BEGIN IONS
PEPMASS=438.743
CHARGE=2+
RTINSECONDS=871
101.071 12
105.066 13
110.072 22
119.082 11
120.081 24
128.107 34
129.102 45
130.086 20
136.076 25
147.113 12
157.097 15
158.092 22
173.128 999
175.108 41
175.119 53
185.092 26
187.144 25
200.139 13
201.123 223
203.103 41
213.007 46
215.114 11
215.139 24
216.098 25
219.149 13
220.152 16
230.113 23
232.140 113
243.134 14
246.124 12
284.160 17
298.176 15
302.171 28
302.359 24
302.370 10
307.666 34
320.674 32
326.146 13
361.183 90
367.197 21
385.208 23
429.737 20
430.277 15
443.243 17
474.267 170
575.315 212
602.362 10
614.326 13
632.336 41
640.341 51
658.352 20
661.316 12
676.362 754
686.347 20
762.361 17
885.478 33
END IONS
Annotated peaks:
y(1) +R: 175.119
y(2) +G: 232.140
y(3) +E: 361.183
y(4) +I: 474.267
y(5) +T: 575.315
y(6) +T: 676.362
b(2) +SI: 201.123
b(3) +T: 302.171
y(1)-NH3: 158.092
y(2)-NH3: 215.114
y(6)-H2O: 658.352
b(3)-H2O: 284.160
b(4)-H2O: 385.208
a(2): 173.128
precursor-H2O²⁺: 429.737
internal TT-CO: 175.108
internal TT-H2O: 185.092
internal IT-CO: 187.144
internal TT: 203.103
internal IT: 215.139
internal IE: 243.134
Peptide matches:
  SITTIEGR (99%)
Molecular formula: C36H65N11O14 | Matched intensity: 79% | Bond coverage: 6 of 7 | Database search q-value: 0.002 | Precursor neutral mass: 875.471 Da | Termini: one end was not made by the enzyme | Order taken from the database: S1-I2

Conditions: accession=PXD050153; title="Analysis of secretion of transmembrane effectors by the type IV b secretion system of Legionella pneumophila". The sample derives from Legionella pneumophila. Cleavage enzyme: trypsin. Spectra were acquired by HCD fragmentation; the instrument was Q Exactive.